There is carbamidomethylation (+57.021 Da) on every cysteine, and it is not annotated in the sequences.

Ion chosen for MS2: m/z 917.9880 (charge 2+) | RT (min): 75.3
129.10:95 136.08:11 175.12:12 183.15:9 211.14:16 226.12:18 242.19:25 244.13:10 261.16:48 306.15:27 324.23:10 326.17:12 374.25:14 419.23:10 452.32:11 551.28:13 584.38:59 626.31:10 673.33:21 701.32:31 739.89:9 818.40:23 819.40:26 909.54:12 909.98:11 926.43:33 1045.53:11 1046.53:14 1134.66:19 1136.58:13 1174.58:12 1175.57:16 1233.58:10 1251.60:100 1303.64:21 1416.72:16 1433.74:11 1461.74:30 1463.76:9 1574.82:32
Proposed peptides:
#1 FTISDHPQPIDPLLKN 90%
PTMs: none
Formula: C84H131N21O25
Theoretical neutral mass: 1833.9625 Da
Error: -0.6 ppm
Bond coverage: 6 of 15
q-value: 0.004
Protein match: Cullin-associated NEDD8-dissociated protein 1 (CAND1, Q86VP6)
Residues: 991-1006
Protein's organism: Homo sapiens
Peptide ends: one end was not made by the enzyme
Matched peaks: internal PI-CO at 183.15 | internal PI at 211.14 | internal PQ at 226.12 | internal LK at 242.19 | y2-NH3 at 244.13 | y2 at 261.16 | internal PLL at 324.23 | internal PID at 326.17 | y3 at 374.25 | internal PLLK at 452.32 | internal PQPID at 551.28 | y5 at 584.38 | b11++ at 626.31 | a6 at 673.33 | b6 at 701.32 | y8 at 909.54 | b8 at 926.43 | y10 at 1134.66 | b10 at 1136.58 | b11-H2O at 1233.58 | b11 at 1251.60 | b13 at 1461.74 | b14 at 1574.82

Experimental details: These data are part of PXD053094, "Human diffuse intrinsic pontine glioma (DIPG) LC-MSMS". This one is from Homo sapiens. Experimental condition: material: anti-Flag immunoprecipitate from whole-cell lysate; extract: Flag affinity pull-down, SDS-PAGE gel bands. Digestion enzyme: trypsin. Instrument: Q Exactive HF, HCD.